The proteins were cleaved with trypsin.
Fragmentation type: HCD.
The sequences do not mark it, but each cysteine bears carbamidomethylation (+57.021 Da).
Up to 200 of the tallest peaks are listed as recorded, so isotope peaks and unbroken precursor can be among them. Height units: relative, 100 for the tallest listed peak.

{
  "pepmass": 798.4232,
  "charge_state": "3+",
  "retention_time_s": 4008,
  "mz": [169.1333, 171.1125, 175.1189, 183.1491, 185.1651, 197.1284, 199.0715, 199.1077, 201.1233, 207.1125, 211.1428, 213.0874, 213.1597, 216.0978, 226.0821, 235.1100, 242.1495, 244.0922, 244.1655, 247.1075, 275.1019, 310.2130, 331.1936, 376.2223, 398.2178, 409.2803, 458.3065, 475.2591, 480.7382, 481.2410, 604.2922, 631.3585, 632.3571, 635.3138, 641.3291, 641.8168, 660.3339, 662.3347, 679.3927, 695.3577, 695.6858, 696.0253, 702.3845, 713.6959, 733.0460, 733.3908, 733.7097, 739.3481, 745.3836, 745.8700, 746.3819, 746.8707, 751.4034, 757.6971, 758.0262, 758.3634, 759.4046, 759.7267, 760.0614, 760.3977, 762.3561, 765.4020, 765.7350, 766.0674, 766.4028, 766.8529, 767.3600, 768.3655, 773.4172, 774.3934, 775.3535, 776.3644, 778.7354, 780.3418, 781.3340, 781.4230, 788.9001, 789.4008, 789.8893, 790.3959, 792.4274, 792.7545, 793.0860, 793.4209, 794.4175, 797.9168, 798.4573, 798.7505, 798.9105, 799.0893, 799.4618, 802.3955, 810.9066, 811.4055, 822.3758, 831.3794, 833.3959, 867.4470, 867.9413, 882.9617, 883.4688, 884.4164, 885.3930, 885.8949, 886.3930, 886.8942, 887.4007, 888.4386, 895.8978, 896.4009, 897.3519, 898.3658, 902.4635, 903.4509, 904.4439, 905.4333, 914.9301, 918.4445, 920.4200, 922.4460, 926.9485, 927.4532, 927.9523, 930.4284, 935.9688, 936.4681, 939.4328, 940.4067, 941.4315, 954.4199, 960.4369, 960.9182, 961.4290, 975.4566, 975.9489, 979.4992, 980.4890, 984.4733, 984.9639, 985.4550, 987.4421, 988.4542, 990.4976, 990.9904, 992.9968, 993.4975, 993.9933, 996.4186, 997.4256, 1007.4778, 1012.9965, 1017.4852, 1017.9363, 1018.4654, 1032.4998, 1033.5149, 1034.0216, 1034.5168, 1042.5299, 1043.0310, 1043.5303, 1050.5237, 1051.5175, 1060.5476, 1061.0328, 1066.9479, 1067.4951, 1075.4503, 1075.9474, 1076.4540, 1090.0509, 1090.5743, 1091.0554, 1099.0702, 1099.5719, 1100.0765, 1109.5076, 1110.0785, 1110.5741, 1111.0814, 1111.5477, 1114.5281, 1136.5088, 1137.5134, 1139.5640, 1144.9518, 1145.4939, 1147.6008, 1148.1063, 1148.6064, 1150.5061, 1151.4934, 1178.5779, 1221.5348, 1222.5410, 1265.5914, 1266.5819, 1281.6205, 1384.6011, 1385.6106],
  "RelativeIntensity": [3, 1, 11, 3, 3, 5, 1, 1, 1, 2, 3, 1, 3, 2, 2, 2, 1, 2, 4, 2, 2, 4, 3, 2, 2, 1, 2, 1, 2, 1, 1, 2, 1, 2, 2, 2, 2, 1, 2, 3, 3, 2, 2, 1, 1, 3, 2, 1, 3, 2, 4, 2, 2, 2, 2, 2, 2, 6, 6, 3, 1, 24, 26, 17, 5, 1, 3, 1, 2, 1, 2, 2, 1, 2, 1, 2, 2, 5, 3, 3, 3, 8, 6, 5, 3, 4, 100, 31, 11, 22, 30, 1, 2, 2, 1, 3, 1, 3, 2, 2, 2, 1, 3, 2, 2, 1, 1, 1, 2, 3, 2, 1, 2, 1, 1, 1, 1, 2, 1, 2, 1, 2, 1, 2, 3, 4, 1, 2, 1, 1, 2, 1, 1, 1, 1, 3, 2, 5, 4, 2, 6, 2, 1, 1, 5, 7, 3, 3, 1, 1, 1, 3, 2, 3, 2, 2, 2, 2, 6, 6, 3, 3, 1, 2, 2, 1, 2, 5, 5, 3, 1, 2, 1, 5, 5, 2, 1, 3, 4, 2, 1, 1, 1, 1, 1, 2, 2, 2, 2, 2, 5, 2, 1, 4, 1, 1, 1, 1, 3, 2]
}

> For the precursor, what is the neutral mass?
By the relation M = (m/z − 1.00728) × 3, M is 2392.248 Da.

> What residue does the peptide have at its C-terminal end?
Arginine (R).

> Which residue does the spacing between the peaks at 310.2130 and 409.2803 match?
The step is 99.0673; valine (V) has residue mass 99.0684 and matches it.

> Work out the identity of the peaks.
175.1189 [y1 +R]; 702.3845 [y5]; 480.7382 [y7++ +EE]; 746.3819 [y11++]; 810.9066 [y12++ +E]; 867.4470 [y13++ +L]; 935.9688 [y14++ +H]; 992.9968 [y15++ +N]; 1042.5299 [y16++ +V]; 695.3577 [y16+++]; 1099.0702 [y17++ +I]; 733.0460 [y17+++]; 1147.6008 [y18++ +P]; 765.4020 [y18+++]; 197.1284 [b2 +VP]; 310.2130 [b3 +I]; 409.2803 [b4 +V]; 1110.0785 [b18++]; 802.3955 [y12-NH3++]; 927.4532 [y14-NH3++]; 984.4733 [y15-NH3++]; 1033.5149 [y16-H2O++]; 169.1333 [a2]; 792.4274 [precursor-H2O+++]; 792.7545 [precursor-NH3+++]; 481.2410 [y7++ 13C]; 695.6858 [y16+++ 13C]; 696.0253 [y16+++ 13C2]; 765.7350 [y18+++ 13C]; 766.0674 [y18+++ 13C2]; 766.4028 [y18+++ 13C3]; 793.0860 [precursor-NH3+++ 13C]; 793.4209 [precursor-NH3+++ 13C2]; 811.4055 [y12++ 13C]; 867.9413 [y13++ 13C]; 927.9523 [y14-NH3++ 13C]; 936.4681 [y14++ 13C]; 993.4975 [y15++ 13C]; 993.9933 [y15++ 13C2]; 1034.0216 [y16-H2O++ 13C]; 1034.5168 [y16-H2O++ 13C2]; 1043.0310 [y16++ 13C]; 1043.5303 [y16++ 13C2]; 1099.5719 [y17++ 13C]; 1100.0765 [y17++ 13C2]; 1110.5741 [b18++ 13C]; 1111.0814 [b18++ 13C2]; 1148.1063 [y18++ 13C]; 1148.6064 [y18++ 13C2]

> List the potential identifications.
- VPIVNHLEFLRDEELEERR, probability 99%
Likely interfering peptide: NEDDEEEEEEKDEAEDLLGR, charge 3, m/z 798.33; its peaks: 244.0922 [b2]; 458.3065 [y4]; 773.4172 [y7]; 902.4635 [y8]; 1017.4852 [y9]